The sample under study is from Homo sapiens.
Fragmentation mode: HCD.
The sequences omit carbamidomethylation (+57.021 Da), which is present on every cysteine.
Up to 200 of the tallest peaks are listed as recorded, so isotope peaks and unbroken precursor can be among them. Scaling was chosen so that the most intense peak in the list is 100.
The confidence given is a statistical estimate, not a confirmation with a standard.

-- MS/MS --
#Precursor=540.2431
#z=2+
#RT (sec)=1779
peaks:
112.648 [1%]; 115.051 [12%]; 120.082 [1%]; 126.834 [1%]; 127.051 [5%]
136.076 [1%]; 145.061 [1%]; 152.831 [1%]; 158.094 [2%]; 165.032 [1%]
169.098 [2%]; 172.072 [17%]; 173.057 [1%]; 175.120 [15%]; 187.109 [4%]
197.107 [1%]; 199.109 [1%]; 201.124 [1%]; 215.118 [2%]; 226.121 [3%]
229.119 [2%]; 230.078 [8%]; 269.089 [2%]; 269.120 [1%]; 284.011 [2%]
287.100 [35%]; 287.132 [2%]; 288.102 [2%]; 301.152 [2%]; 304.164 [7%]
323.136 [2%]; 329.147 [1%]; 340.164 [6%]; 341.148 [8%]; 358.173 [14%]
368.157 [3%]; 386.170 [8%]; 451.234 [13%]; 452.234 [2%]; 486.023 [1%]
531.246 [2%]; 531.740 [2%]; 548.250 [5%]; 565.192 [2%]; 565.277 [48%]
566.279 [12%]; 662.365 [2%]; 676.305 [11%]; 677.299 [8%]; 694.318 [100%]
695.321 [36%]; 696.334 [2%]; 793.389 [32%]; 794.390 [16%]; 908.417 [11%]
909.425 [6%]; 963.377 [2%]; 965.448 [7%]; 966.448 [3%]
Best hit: GGGDVENFER
Match confidence: 0.99
Competing matches: -
PTMs: none
Elemental formula: C44H66N14O18
Error: +3.4 ppm
Bonds covered: 8 of 9
Protein's organism: Homo sapiens
Order not fixed by the main ion series: none
Peak identities: b2 115.051 | F immonium 120.082 | int GD-CO 145.061 | y1-NH3 158.094 | b3 172.072 | int GD 173.057 | y1 175.120 | int VE-CO 201.124 | int VE 229.119 | int GGD 230.078 | b4-H2O 269.089 | b4 287.100 | b4 isotope 288.102 | y2 304.164 | int GGDV 329.147 | a5 358.173 | b5-H2O 368.157 | b5 386.170 | y3 451.234 | y3 isotope 452.234 | y4-NH3 548.250 | y4 565.277 | y4 isotope 566.279 | y5-H2O 676.305 | y5-NH3 677.299 | y5 694.318 | y5 isotope 695.321 | y6 793.389 | y6 isotope 794.390 | y7 908.417 | y7 isotope 909.425 | y8 965.448 | y8 isotope 966.448